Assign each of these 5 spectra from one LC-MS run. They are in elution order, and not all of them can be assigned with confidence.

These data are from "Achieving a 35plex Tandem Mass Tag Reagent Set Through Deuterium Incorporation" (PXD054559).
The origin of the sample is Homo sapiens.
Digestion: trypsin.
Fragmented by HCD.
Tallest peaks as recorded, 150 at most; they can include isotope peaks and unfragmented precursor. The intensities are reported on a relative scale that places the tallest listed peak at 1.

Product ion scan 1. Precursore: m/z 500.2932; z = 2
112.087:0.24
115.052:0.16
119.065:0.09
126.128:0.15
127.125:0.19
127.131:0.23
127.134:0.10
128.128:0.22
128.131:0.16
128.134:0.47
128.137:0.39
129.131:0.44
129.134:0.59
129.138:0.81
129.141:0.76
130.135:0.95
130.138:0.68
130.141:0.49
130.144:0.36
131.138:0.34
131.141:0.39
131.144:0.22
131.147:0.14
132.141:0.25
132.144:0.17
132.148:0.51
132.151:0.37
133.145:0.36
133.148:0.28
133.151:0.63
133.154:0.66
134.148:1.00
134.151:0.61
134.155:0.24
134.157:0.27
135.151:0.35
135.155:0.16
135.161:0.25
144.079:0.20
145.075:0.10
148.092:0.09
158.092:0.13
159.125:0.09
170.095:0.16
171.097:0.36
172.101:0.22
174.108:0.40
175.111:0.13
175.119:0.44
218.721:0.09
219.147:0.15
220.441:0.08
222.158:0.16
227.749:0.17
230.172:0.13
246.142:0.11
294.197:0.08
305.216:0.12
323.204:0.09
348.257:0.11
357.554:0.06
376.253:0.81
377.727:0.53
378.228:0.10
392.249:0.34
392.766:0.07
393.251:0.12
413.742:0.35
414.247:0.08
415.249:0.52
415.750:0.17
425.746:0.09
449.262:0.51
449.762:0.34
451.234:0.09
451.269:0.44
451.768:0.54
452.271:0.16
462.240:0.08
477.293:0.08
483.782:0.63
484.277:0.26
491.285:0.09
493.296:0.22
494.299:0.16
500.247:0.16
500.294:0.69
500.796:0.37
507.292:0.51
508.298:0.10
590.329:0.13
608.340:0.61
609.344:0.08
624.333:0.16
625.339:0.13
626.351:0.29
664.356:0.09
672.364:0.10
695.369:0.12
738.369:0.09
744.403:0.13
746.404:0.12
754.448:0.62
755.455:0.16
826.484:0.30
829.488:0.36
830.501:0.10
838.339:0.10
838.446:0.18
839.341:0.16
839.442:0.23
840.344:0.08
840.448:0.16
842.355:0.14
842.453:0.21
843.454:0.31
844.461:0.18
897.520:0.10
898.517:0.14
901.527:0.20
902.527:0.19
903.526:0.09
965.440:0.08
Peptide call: no confident match

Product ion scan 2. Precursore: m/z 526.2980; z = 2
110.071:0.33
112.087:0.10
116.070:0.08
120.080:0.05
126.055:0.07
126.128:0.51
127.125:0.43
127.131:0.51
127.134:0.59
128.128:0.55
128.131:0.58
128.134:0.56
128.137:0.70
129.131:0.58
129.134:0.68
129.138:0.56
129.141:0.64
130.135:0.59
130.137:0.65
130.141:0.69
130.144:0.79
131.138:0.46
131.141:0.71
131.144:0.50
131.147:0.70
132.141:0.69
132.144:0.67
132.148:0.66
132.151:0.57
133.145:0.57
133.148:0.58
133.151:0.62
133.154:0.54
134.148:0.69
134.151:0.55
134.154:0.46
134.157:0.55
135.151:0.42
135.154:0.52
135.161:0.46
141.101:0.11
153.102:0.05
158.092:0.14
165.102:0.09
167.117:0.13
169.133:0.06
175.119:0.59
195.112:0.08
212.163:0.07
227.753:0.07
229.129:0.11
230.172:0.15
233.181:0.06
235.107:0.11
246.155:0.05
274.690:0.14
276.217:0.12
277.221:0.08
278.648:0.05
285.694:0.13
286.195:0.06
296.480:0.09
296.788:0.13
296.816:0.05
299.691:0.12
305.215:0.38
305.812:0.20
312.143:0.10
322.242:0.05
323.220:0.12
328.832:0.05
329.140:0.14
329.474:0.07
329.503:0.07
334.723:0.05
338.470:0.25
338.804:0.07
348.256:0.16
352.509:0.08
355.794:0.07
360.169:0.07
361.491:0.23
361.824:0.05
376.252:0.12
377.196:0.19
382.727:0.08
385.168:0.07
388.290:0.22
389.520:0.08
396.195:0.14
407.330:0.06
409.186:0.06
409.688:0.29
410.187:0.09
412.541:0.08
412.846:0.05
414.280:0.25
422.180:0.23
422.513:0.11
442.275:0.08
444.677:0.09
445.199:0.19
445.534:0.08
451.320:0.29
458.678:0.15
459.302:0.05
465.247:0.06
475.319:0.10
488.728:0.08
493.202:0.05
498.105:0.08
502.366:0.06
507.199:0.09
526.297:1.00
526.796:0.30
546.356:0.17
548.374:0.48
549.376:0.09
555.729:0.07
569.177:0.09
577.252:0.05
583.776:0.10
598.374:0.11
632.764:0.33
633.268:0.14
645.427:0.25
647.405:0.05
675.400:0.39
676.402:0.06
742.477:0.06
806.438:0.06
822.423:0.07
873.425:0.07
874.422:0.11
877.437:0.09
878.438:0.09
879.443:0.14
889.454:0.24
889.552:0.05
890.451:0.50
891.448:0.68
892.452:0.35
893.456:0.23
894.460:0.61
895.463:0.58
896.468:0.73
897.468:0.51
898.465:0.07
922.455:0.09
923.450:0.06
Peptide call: [+304.2071]-AVAEMAR
Reliability: 0.75
Also possible: none of these (0.25)
Marked peaks:
112.087 → immonium R-NH3
126.128 → reporter
127.125 → reporter
127.131 → reporter
127.134 → reporter
128.128 → reporter
128.131 → reporter
128.134 → reporter
128.137 → reporter
129.131 → reporter
129.134 → reporter
129.138 → reporter
129.141 → reporter
130.135 → reporter
130.137 → reporter
130.141 → reporter
130.144 → reporter
131.138 → reporter
131.141 → reporter
131.144 → reporter
131.147 → reporter
132.141 → reporter
132.144 → reporter
132.148 → reporter
132.151 → reporter
133.145 → reporter
133.148 → reporter
133.151 → reporter
133.154 → reporter
134.148 → reporter
134.151 → reporter
134.154 → reporter
134.157 → reporter
135.151 → reporter
135.154 → reporter
135.161 → reporter
158.092 → y1-NH3+
175.119 → y1+
229.129 → y2-NH3+
246.155 → y2+
305.215 → cleaved tag
348.256 → a1+
360.169 → y3-NH3+
376.252 → b1+
377.196 → y3+
475.319 → b2+
526.297 → precursor++
526.796 → precursor++ isotope
546.356 → b3+
647.405 → a4+
675.400 → b4+
676.402 → b4+ isotope
806.438 → b5+

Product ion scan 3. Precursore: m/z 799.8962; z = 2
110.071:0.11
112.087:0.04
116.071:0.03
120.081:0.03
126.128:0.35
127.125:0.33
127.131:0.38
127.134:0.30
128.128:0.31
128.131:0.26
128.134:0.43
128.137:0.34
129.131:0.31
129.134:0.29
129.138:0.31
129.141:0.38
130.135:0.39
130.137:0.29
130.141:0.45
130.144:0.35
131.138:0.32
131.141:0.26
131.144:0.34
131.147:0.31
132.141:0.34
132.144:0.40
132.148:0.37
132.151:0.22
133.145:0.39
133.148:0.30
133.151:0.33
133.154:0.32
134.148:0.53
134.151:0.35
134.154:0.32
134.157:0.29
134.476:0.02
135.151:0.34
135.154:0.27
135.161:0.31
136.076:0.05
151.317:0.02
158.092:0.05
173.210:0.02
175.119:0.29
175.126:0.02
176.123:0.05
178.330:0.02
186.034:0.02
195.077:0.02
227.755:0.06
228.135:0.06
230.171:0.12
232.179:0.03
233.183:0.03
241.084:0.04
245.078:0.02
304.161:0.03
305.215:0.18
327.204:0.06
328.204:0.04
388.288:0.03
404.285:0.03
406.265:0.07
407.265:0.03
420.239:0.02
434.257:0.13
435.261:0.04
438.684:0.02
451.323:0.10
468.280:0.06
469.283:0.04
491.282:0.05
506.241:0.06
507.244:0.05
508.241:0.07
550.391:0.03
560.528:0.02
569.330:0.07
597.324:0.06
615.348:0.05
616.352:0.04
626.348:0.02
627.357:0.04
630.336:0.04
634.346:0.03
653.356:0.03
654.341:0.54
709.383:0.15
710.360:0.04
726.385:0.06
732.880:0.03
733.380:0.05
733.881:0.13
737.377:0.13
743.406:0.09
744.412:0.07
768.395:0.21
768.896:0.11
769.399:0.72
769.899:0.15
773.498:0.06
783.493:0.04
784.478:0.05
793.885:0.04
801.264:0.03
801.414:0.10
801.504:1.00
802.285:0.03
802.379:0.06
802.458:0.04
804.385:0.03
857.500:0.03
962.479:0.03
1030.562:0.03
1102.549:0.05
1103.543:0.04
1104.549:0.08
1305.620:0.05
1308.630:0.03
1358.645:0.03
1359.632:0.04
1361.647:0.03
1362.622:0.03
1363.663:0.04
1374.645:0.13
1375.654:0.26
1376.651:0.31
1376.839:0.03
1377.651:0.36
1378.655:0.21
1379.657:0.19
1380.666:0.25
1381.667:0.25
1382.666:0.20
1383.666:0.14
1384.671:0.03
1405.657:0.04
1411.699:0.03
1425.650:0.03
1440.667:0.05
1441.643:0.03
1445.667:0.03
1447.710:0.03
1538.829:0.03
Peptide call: no confident match

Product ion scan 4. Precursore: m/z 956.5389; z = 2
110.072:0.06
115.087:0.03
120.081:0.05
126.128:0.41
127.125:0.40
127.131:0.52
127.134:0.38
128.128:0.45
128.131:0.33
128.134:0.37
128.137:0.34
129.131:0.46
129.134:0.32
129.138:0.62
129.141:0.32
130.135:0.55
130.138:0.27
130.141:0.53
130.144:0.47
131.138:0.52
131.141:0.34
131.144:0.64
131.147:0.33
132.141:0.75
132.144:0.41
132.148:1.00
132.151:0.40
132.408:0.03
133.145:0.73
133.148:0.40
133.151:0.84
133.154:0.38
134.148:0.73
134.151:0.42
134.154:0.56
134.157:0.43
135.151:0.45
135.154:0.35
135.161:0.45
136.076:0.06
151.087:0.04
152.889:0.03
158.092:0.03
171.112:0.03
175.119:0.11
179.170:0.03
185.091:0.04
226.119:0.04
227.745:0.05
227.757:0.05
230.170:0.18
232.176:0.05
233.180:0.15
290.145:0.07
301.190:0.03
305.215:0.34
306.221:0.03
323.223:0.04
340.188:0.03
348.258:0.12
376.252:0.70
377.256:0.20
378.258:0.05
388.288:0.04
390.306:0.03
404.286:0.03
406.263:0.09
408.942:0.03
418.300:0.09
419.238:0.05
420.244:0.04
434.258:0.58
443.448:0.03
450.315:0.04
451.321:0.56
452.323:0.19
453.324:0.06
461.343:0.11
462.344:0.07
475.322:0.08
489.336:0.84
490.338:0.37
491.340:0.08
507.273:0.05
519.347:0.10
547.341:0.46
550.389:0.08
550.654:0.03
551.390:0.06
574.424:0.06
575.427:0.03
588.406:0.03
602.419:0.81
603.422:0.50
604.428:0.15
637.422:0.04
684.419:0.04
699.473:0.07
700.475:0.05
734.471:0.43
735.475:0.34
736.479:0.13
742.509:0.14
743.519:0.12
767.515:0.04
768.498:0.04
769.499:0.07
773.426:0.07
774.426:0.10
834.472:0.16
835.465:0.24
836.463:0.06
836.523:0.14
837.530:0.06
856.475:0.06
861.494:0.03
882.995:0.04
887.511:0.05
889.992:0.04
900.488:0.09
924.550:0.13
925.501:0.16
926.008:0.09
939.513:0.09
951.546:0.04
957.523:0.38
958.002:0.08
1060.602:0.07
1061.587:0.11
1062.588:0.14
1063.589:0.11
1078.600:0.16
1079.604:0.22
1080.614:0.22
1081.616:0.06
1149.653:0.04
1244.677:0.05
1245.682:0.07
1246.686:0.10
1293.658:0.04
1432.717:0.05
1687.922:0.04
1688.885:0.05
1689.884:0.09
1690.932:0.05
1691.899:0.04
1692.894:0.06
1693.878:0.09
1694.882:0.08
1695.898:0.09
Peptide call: no reliable match

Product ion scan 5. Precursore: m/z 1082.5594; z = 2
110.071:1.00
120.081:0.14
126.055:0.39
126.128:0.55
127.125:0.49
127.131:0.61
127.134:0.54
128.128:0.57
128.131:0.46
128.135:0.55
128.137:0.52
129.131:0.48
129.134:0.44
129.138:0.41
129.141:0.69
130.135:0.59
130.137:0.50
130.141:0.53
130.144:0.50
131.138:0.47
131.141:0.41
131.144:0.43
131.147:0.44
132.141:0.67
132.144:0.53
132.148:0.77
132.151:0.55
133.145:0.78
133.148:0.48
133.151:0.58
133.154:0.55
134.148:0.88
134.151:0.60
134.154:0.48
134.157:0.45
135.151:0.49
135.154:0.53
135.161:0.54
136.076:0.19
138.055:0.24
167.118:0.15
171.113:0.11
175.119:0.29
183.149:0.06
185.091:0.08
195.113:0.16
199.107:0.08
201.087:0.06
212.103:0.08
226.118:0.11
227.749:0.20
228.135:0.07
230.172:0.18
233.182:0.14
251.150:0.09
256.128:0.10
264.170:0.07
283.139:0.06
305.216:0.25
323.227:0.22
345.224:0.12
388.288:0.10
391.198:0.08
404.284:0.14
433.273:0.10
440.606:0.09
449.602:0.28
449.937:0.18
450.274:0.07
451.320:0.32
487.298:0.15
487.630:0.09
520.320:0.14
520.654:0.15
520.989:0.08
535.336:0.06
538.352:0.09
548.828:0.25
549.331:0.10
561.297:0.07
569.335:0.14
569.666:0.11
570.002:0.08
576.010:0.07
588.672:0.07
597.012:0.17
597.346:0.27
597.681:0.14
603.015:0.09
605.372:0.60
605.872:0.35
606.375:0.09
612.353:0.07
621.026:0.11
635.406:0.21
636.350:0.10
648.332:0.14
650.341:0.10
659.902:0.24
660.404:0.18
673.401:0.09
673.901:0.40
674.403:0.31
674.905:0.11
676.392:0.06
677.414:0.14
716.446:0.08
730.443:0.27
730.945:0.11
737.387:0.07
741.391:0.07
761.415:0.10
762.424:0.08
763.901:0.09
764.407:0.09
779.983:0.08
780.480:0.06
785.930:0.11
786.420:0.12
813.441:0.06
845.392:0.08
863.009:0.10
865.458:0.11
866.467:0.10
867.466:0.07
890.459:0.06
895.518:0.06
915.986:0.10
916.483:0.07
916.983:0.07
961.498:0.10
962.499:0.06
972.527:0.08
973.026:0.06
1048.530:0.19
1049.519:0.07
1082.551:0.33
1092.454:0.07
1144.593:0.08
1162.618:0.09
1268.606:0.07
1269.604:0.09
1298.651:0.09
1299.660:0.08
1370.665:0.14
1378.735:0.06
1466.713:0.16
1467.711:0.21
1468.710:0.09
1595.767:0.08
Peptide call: no peptide assigned